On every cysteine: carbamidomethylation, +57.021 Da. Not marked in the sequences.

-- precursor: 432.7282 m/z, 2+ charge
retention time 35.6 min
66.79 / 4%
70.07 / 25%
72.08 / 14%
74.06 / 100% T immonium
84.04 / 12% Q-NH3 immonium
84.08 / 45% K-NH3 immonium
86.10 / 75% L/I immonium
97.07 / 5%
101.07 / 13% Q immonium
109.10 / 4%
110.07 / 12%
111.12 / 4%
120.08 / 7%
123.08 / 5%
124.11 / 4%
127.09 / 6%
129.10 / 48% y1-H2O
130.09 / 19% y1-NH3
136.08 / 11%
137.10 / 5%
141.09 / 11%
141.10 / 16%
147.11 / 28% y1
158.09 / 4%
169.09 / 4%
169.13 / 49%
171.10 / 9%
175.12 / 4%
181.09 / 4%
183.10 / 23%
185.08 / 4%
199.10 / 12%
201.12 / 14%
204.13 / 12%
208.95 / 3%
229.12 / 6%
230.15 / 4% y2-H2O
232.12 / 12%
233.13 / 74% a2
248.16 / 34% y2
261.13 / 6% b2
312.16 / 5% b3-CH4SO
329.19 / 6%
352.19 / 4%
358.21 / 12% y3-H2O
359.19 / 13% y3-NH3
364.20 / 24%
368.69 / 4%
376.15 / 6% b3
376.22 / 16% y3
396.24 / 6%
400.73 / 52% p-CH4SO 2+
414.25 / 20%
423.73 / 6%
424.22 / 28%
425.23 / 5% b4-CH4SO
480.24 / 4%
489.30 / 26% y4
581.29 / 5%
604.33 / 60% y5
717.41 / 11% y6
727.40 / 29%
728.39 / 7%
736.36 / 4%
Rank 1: M[Oxidation]IDIQTK
Reliability: 99%
Other possibilities: none
Formula: C36H65N9O13S | Monoisotopic mass: 863.4423 Da | Precursor mass error: -0.5 ppm | Matched intensity: 60% | Backbone bonds with an ion: 6 of 6 | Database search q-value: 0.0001 | Order not shown by the fragments: none

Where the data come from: This sample is of Mus musculus origin. The study asks how the histone methyltransferase DOT1L promotes transcription of pericentromeric major satellite repeats in mouse embryonic stem cells and embryos. A co-immunoprecipitation of HA-tagged DOT1L from embryonic stem cells was analysed by mass spectrometry to identify interacting proteins such as the chromatin remodeler SMARCA5. Recorded for this sample: material: embryonic stem cells. Digestion of the proteins employed trypsin. The experiment used Q Exactive Plus as its mass spectrometer.